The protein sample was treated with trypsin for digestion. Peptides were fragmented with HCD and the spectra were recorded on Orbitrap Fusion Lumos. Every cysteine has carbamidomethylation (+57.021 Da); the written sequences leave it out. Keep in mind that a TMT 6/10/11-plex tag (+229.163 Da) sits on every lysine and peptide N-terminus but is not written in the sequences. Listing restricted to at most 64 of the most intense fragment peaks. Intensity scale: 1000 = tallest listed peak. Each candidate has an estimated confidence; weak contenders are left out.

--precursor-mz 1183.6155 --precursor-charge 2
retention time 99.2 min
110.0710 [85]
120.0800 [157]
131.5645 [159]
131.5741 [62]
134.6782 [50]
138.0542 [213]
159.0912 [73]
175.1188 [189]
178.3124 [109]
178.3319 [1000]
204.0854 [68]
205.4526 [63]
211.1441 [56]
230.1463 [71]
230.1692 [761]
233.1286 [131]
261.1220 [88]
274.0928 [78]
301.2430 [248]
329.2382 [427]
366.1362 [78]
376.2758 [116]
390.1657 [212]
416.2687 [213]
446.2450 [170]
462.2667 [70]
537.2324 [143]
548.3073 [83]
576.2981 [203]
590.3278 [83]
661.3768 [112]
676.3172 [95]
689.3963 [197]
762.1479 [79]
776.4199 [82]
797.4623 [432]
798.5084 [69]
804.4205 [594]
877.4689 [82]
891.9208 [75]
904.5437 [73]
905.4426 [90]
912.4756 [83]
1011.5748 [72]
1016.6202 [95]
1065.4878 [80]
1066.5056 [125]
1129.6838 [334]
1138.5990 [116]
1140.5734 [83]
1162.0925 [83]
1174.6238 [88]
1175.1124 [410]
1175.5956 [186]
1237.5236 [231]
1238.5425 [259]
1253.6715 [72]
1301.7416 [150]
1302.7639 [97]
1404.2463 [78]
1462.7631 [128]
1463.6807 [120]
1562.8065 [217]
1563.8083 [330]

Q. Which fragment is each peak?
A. 230.1692 is whole tag | 804.4205 is b5 | 329.2382 is b1 | 1175.1124 is precursor-NH3^2+ | 1129.6838 is y10 | 1563.8083 is b12 13C | 301.2430 is a1 | 1237.5236 is b9 | 1562.8065 is b12 | 416.2687 is b2 | 576.2981 is b3 | 689.3963 is b4 | 175.1188 is y1 | 1301.7416 is y12 | 1463.6807 is b11 | 1016.6202 is y9 | 905.4426 is b6 | 1174.6238 is precursor-H2O^2+ | 548.3073 is a3 | 590.3278 is y5 | 776.4199 is a5 | 877.4689 is a6 | 1065.4878 is b7 | 462.2667 is y4

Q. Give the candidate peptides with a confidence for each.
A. VSCLDTCGDLLVTLQSLSR
Assignment confidence: confident, 99%